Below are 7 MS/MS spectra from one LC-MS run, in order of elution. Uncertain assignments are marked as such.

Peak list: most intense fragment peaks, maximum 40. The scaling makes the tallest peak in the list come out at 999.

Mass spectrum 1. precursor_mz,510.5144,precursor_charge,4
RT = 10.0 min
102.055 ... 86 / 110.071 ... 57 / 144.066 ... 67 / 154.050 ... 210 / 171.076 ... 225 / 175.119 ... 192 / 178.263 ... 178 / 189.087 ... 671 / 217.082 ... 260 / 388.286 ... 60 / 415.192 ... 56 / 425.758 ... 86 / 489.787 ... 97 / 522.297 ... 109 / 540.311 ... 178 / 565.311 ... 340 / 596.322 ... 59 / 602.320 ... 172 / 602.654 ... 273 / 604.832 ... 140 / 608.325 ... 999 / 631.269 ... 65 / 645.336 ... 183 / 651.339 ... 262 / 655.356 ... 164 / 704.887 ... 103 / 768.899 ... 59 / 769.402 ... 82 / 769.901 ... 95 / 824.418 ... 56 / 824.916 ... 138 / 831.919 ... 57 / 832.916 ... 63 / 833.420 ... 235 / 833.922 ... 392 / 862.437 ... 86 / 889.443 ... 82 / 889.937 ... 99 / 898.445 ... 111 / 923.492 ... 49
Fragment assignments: 608.325: y12^3+, 189.087: a2, 565.311: y11^3+, 651.339: y13^3+, 217.082: b2, 175.119: y1, 540.311: y6^2+, 655.356: y8^2+, 604.832: y7^2+, 522.297: y10^3+, 704.887: y9^2+, 489.787: y5^2+, 425.758: y4^2+, 102.055: imm. E, 631.269: b5, 596.322: y7-17^2+, 415.192: EER internal
Call: SEEERVTETQK(tmtpro)NER
Estimated confidence: 0.99

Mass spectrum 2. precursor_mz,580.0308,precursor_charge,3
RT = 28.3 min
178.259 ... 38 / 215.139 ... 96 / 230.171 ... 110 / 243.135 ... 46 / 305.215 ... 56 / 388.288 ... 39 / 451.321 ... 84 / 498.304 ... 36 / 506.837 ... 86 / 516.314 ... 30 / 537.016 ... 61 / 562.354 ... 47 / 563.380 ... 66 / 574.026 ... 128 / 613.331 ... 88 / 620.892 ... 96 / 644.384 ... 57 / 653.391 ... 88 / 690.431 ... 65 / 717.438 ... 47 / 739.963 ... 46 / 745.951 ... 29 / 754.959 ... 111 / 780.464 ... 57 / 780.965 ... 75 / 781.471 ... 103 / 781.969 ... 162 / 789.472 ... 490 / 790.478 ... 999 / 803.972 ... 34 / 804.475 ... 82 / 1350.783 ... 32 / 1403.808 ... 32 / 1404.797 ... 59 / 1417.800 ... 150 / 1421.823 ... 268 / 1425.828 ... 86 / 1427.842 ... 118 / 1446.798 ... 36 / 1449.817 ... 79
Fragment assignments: 574.026: p-18^3+, 620.892: y5^2+, 215.139: a2, 613.331: b5, 506.837: y3^2+, 451.321: y1, 563.380: y4^2+, 690.431: y6-17^2+, 537.016: y8^3+, 644.384: b8^2+, 305.215: whole tag, 562.354: y2-18, 243.135: b2, 739.963: y7-17^2+, 498.304: b4
Call: EIVRDIK(tmtpro)EK(tmtpro)
Estimated confidence: 0.99

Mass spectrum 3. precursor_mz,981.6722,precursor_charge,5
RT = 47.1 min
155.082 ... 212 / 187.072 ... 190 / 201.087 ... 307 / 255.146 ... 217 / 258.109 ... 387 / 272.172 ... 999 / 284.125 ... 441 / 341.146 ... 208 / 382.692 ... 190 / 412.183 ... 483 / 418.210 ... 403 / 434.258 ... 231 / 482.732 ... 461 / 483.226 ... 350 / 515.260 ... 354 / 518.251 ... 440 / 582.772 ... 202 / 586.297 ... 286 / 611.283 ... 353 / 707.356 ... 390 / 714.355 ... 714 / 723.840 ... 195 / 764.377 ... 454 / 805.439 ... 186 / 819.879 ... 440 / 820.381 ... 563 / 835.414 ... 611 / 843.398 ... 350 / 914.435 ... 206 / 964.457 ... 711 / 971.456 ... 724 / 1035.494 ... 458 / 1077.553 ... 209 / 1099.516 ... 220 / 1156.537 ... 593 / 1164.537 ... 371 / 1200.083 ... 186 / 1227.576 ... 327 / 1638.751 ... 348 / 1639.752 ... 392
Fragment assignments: 272.172: y2, 515.260: y4, 255.146: y2-17, 1077.553: b7
Call: (tmtpro)-RAASEEEC(cam)LEDHEMEDGPTLK(tmtpro)PAFGMTQGYEGTLENPR picked at isotope +1
Estimated confidence: 0.55

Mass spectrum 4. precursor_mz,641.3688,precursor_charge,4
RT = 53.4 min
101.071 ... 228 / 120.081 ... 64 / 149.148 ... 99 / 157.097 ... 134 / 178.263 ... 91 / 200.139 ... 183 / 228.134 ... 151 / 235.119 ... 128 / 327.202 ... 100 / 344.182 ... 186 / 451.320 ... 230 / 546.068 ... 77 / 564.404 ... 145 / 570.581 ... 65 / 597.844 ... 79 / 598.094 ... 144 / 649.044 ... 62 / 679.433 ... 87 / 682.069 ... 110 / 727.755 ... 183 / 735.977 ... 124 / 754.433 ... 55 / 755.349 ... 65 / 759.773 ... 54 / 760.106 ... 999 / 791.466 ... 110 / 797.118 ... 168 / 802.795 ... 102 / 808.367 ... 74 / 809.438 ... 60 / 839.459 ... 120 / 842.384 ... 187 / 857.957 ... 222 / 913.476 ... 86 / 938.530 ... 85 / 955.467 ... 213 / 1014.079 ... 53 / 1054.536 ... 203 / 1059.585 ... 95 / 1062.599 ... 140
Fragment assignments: 760.106: y17^3+, 451.320: y1, 101.071: imm. Q, 727.755: y16^3+, 564.404: y2, 157.097: b2, 735.977: y10^2+, 682.069: y15^3+, 802.795: y18^3+, 679.433: y3, 649.044: y14^3+, 1014.079: y15-17^2+
Call: GVQPHVVEMDRRPGIIVDLK(tmtpro)
Estimated confidence: 0.90

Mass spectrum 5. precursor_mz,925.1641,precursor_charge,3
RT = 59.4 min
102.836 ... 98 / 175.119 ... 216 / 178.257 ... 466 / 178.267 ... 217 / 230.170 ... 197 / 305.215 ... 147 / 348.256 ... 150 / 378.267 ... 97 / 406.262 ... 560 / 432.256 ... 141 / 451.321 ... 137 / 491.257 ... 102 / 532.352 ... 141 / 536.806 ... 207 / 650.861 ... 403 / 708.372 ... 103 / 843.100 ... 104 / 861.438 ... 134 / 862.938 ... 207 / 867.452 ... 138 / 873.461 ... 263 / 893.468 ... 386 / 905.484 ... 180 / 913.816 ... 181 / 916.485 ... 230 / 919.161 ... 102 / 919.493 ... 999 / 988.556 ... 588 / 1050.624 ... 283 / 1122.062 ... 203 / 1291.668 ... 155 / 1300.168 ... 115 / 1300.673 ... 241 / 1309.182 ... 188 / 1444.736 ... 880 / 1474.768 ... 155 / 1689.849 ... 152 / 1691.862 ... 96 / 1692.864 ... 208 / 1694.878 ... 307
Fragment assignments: 919.493: p-17^3+, 988.556: b6, 650.861: y9^2+, 893.468: y14^2+, 1050.624: y7, 175.119: y1, 1291.668: b19-17^2+, 348.256: a1, 305.215: whole tag, 432.256: y4, 532.352: b2, 708.372: y10^2+, 919.161: p-18^3+
Call: (tmtpro)-ARPFPDGLAEDIDK(tmtpro)GEVSAR with a sodium ion in place of a proton (+21.982 Da) (unlocalised)
Estimated confidence: 0.40

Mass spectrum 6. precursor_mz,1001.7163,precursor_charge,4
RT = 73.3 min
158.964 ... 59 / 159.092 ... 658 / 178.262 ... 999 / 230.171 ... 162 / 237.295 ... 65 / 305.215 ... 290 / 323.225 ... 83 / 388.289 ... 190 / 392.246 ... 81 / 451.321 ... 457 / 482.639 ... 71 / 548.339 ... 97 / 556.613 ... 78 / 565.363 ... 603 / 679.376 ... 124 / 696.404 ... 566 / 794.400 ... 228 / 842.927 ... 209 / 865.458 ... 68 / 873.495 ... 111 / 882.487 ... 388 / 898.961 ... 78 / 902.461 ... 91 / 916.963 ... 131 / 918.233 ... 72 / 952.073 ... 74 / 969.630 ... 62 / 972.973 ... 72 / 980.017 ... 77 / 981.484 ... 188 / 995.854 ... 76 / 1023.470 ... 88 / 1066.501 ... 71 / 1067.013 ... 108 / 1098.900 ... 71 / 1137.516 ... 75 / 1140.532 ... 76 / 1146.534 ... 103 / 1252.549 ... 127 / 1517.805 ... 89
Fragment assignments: 159.092: imm. W, 565.363: y2, 696.404: y3, 451.321: y1, 882.487: y4, 305.215: whole tag, 794.400: b4, 842.927: b9^2+, 1252.549: b8, 679.376: b3, 1146.534: b14^2+, 548.339: y2-17, 1023.470: b6, 392.246: b1, 1137.516: b7, 865.458: y4-17
Call: (tmtpro)-STWDNDNDK(tmtpro)FEGNC(cam)AEQDGSGWWMNK(tmtpro)
Estimated confidence: 0.99

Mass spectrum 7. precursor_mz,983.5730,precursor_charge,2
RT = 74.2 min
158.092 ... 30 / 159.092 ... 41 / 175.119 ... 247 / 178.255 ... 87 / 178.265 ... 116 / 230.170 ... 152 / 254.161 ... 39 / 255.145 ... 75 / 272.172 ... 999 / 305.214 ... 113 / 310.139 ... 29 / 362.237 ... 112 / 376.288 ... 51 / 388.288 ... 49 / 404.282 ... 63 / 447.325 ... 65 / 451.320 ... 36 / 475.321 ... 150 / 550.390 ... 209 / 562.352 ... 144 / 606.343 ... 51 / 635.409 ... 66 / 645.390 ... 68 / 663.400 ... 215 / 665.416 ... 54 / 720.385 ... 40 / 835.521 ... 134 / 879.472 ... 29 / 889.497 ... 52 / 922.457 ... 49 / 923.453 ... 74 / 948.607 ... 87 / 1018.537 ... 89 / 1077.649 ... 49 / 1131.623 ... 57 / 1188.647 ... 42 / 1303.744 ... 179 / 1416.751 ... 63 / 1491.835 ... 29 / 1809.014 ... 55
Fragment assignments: 663.400: b4, 550.390: y2, 1303.744: y9, 475.321: b2, 562.352: b3, 835.521: y5, 305.214: whole tag, 362.237: b1, 1018.537: b7, 948.607: y6, 645.390: b4-18, 635.409: a4, 447.325: a2, 1416.751: b11, 1131.623: b8, 665.416: y3, 889.497: b6, 1077.649: y7, 1188.647: b9, 1491.835: y11
Call: (tmtpro)-GISTPEELGLDK(tmtpro)V
Estimated confidence: 0.99

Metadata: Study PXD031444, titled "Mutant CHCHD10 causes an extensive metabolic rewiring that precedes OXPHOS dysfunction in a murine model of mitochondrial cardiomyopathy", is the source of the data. Organism of origin: Mus musculus. The sample: material: heart. The digest was prepared with trypsin. Spectra from Orbitrap Fusion Lumos, fragmentation method HCD.